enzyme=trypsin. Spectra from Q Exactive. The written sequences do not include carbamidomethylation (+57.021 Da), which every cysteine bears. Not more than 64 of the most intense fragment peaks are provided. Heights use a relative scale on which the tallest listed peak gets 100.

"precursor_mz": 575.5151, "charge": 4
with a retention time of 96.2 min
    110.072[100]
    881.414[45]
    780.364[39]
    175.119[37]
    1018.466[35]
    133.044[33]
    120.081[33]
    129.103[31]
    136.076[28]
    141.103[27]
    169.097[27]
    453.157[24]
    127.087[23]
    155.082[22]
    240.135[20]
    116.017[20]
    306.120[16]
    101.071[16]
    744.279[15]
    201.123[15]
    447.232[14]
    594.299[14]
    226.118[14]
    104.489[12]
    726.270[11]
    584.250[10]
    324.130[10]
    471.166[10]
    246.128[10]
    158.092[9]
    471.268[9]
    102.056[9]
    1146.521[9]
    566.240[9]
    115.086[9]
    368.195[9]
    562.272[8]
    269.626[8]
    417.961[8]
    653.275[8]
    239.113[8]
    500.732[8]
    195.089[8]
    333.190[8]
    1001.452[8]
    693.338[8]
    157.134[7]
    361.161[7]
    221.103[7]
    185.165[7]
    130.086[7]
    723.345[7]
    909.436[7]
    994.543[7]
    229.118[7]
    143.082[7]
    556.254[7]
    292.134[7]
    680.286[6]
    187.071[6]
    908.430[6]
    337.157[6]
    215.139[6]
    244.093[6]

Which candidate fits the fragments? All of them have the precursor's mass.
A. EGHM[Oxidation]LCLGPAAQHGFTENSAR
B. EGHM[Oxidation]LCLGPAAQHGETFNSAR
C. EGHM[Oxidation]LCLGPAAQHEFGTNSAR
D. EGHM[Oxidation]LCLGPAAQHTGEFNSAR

The answer is D. Totals of matched b and y ions: 12 for A, 13 for B, 12 for C and 15 for D.

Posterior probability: 99%
Assigned peaks: 101.071 Q immonium, 102.056 a1+, 110.072 H immonium, 115.086 int. AA-CO, 120.081 F immonium, 127.087 int. GP-CO, 133.044 C(cam) immonium, 141.103 int. PA-CO, 143.082 int. AA, 155.082 int. GP, 158.092 y1-NH3+, 169.097 int. PA, 175.119 y1+, 187.071 b2+, 195.089 int. GH, 221.103 int. HT-H2O, 226.118 int. GPA, 239.113 int. HT, 240.135 int. PAA, 306.120 b3-H2O+, 324.130 b3+, 333.190 y3+, 368.195 int. PAAQ, 447.232 y4+, 453.157 b4-H2O+, 471.166 b4+, 500.732 y9-H2O++, 556.254 a5+, 566.240 b5-H2O+, 584.250 b5+, 594.299 y5+, 680.286 b6-CH4SO+, 693.338 y13++, 723.345 y6+, 726.270 b6-H2O+, 744.279 b6+, 780.364 y7+, 881.414 y8+, 1001.452 y9-NH3+, 1018.466 y9+, 1146.521 y10+